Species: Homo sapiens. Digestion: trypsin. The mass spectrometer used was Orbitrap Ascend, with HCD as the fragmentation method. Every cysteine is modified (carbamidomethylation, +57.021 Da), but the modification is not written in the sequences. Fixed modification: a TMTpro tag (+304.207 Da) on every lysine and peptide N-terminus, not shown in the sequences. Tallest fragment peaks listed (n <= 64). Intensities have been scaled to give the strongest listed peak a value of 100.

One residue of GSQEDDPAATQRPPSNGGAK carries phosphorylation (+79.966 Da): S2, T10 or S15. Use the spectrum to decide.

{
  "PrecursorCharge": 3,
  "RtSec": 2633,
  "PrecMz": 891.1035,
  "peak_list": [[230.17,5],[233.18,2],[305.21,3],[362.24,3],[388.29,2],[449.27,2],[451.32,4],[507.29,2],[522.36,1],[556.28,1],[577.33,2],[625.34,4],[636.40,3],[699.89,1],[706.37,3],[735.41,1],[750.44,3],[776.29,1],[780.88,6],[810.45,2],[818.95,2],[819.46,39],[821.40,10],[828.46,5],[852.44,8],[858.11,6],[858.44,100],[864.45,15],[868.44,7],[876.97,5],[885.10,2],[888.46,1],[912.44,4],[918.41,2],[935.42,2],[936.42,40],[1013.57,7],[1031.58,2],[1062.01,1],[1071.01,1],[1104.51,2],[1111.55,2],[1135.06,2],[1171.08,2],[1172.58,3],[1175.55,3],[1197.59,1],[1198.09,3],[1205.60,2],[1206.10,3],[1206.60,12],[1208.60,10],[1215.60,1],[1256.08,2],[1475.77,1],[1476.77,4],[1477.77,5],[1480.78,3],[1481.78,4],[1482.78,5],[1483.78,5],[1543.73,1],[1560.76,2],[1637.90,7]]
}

The modification lies on S15, hence GSQEDDPAATQRPPS[Phospho]NGGAK. Supporting ion data: b12^2 at 780.88, y8 at 1111.55 and b12 at 1560.76. Fit: S15, not T10. S15, not S2, is consistent with b5 at 821.40, y14^2 at 868.44 and b6 at 936.42.

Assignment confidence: 99%
Interpreted peaks: [(858.44, "parent-H3PO4^3"), (936.42, "b6"), (821.40, "b5"), (1013.57, "y8-H3PO4"), (1637.90, "y14-H3PO4"), (868.44, "y14^2"), (780.88, "b12^2"), (876.97, "y15-H3PO4^2"), (625.34, "int. PAATQR"), (912.44, "b15-H3PO4^2"), (451.32, "y1"), (750.44, "y5"), (362.24, "b1"), (706.37, "b4"), (305.21, "whole tag"), (1175.55, "b9"), (636.40, "y4"), (507.29, "y8-H3PO4^2"), (449.27, "b2"), (1560.76, "b12"), (1104.51, "b8"), (577.33, "b3"), (885.10, "parent-H2O^3"), (1111.55, "y8"), (918.41, "b6-H2O"), (699.89, "y11-H3PO4^2"), (1543.73, "b12-NH3"), (556.28, "y8^2"), (735.41, "y12-H3PO4^2"), (522.36, "y2"), (1062.01, "b19-H3PO4^2")]